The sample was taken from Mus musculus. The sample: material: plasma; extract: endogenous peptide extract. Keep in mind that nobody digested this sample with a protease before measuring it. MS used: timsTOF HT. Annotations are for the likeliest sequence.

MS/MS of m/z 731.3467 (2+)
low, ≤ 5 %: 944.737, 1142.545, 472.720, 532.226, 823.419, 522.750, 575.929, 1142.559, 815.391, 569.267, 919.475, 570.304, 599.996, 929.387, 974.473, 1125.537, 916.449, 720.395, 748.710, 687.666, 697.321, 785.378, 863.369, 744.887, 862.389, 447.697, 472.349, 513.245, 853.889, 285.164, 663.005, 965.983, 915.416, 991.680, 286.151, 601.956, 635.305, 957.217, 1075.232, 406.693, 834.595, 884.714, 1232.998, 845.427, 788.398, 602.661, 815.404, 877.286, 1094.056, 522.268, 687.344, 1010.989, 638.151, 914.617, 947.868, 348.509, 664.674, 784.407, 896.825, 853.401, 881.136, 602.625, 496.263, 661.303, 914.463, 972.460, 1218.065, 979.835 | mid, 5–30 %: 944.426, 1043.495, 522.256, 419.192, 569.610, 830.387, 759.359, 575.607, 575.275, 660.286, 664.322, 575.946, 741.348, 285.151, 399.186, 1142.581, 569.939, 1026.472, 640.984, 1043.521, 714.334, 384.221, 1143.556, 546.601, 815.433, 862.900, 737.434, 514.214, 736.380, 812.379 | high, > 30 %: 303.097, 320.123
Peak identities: 320.123 [y(2)]; 419.192 [y(3)]; 532.226 [b(5)]; 660.286 [b(6)]; 759.359 [b(7)]; 830.387 [b(8)]; 944.426 [b(9)]; 1043.495 [b(10)]; 1142.559 [b(11)]; 784.407 [y(7)-H2O]; 785.378 [y(7)-NH3]; 399.186 [b(4)-H2O]; 514.214 [b(5)-H2O]; 741.348 [b(7)-H2O]; 812.379 [b(8)-H2O]; 1026.472 [b(10)-NH3]; 1125.537 [b(11)-NH3]; 384.221 [int(VANV)]; 1143.556 [b(11) iso1]
Peptide call: EVTSDQVANVVWD
How sure: 0.99
Mods: none
Formula: C63H96N16O24
Precursor error: +0.3 ppm
Cleavages seen: 7 of 12
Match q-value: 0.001
Taxon: Mus musculus
Neutral mass: 1460.679 Da
Order not shown by the fragments: E1-D5, W12-D13